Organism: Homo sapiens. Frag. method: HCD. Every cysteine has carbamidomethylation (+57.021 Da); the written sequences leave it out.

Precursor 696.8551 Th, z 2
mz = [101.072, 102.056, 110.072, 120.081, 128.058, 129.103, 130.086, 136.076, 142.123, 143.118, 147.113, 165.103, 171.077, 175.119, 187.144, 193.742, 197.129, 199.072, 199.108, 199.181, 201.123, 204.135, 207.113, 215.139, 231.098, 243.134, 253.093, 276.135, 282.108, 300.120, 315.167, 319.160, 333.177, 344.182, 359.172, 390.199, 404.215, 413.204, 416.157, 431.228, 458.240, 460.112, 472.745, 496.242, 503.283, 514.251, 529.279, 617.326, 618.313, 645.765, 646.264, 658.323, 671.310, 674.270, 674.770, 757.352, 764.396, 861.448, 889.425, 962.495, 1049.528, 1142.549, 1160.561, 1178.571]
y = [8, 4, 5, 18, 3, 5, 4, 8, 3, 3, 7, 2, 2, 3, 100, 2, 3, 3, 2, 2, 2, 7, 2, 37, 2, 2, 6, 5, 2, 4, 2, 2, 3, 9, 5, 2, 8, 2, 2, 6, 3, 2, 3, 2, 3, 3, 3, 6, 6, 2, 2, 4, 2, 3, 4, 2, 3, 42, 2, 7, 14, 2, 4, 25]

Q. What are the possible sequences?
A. TIESTPFNVAEGK (confident, 99%)

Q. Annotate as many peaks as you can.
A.
187.144 a2
861.448 y8
215.139 b2
1178.571 y11
120.081 imm F
1049.528 y10
344.182 b3
404.215 y4
147.113 y1
962.495 y9
204.135 y2
431.228 y8 2+
617.326 y6
129.103 y1-H2O
359.172 int. PFN
1160.561 y11-H2O
102.056 imm E
130.086 y1-NH3
658.323 int. PFNVAE
458.240 int. PFNV
472.745 y9-H2O 2+
333.177 y3
764.396 y7
514.251 b5-H2O
503.283 y5
197.129 b2-H2O
529.279 int. PFNVA
413.204 b4-H2O
243.134 int. IE
315.167 y3-H2O
199.108 int. TP

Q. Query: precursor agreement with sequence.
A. A theoretical m/z of 696.8539 puts the error at +1.7 ppm.

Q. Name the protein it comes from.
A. Cell adhesion molecule CEACAM5 (CEACAM5, P06731), residues 37 to 49 (not unique: other genes encoding it, 1).

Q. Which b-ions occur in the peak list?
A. b2 and b3.